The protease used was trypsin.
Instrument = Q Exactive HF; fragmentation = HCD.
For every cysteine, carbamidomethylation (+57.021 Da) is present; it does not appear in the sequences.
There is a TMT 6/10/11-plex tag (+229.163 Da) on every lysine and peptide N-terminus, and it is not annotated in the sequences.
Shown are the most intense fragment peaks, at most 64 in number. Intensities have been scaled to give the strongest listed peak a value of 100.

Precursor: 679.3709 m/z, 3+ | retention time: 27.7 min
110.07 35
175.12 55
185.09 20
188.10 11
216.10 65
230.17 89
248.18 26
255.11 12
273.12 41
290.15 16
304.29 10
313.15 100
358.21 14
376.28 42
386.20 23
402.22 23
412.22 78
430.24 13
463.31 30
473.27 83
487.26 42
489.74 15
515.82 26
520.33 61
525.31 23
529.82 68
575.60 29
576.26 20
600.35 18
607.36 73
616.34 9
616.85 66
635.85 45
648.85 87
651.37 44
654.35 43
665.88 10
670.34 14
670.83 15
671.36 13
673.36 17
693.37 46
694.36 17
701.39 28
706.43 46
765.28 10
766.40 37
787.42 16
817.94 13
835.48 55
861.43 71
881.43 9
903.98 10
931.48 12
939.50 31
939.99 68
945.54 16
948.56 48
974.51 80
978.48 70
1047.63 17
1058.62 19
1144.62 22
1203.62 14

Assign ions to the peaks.
y1 376.28, y2 463.31, y3 520.33, y4 651.37, y5 766.40, y6 881.43, y7 978.48, y7 2+ 489.74, y11 2+ 817.94, b2 402.22, b5 945.54, b5 2+ 473.27, b6 1058.62, b6 2+ 529.82, b8 2+ 635.85, b9 2+ 693.37, parent-H2O 3+ 673.36, intact tag 230.17

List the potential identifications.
{"GDKGEIPDDMGSK": 0.99}

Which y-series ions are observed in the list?
y1, y2, y3, y4, y5, y6, y7 and y11.

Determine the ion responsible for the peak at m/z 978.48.
The ion y7 accounts for m/z 978.48: the last 7 residues (PDDMGSK), charge 1+.

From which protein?
Disks large homolog 1 (Dlg1, Q62696), residues 665 to 677.